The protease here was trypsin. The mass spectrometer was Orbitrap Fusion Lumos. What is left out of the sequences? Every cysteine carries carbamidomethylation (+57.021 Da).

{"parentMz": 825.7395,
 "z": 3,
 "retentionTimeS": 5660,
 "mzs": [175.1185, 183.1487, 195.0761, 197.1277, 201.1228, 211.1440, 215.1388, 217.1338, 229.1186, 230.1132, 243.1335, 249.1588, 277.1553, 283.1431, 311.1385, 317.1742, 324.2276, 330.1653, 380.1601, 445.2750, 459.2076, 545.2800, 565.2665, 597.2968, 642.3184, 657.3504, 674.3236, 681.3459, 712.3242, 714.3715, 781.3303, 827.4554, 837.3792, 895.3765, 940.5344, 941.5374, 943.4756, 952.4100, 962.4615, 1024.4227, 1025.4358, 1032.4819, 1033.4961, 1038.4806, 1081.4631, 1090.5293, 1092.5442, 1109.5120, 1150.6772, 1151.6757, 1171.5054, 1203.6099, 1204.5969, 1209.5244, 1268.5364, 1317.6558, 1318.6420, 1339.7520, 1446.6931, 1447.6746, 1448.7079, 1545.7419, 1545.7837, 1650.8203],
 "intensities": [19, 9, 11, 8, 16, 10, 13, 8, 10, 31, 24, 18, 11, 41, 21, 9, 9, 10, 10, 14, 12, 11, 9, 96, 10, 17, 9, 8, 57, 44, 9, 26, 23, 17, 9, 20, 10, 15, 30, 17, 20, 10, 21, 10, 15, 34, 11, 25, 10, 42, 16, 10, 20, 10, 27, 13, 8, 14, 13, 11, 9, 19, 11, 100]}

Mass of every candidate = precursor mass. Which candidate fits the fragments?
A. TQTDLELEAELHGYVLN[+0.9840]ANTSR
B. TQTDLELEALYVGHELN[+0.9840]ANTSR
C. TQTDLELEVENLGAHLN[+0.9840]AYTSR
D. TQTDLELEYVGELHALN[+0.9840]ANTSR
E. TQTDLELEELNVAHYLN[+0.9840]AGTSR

C: TQTDLELEVENLGAHLN[+0.9840]AYTSR. The number of matched b and y ions is 3 for A, 3 for B, 11 for C, 4 for D and 4 for E.

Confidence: confident
Annotation: y1 at 175.1185 | b2 at 230.1132 | internal TDL at 330.1653 | internal TDLE at 459.2076 | y5 at 597.2968 | y6 at 712.3242 | y8 at 962.4615 | y9 at 1033.4961 | y10 at 1090.5293 | y11 at 1203.6099 | y12 at 1317.6558 | y13 at 1446.6931 | y14 at 1545.7837